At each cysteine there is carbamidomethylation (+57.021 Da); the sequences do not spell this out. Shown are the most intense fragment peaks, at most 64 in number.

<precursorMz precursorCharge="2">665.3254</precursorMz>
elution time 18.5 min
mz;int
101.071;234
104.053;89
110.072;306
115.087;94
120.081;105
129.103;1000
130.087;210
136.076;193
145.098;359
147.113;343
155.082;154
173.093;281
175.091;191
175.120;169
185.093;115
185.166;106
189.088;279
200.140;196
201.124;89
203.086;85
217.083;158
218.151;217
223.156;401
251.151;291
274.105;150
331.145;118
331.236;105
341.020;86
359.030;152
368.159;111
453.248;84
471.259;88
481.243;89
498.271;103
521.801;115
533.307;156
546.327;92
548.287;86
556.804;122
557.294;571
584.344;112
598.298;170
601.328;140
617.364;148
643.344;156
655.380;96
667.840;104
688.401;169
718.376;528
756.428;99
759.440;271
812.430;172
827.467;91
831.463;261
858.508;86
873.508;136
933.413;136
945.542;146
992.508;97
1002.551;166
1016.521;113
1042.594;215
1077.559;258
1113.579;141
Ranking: {"DTPGFTIGQHEK": "90%"}
Modified residues: none | Monoisotopic mass: 1328.6361 Da | Matched intensity: 33% | Backbone bonds with an ion: 5 of 11 | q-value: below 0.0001 | Neutral mass: 1328.636 Da | Order not fixed by the main ion series: D1-T2, G4-F5, T6-I7, G8-E11
Fragment annotation:
147.113 y1 +K
598.298 y5
812.430 y7 +TI
1016.521 y9 +GF
1113.579 y10 +P
557.294 y10^2
217.083 b2 +DT
129.103 y1-18
130.087 y1-17
548.287 y10-18^2
189.088 a2
101.071 immonium Q
110.072 immonium H
120.081 immonium F

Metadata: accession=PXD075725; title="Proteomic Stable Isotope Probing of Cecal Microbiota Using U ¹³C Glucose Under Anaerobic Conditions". Experimental condition: organism: mouse cecal microbiota; treatment: 100% U-13C glucose labelling; medium: deoxygenated M9 medium with 0.3 g/L sodium thioglycolate; setting: anaerobic incubation. Digestion enzyme: trypsin. MS instrument: Orbitrap Fusion Lumos | fragmentation: HCD.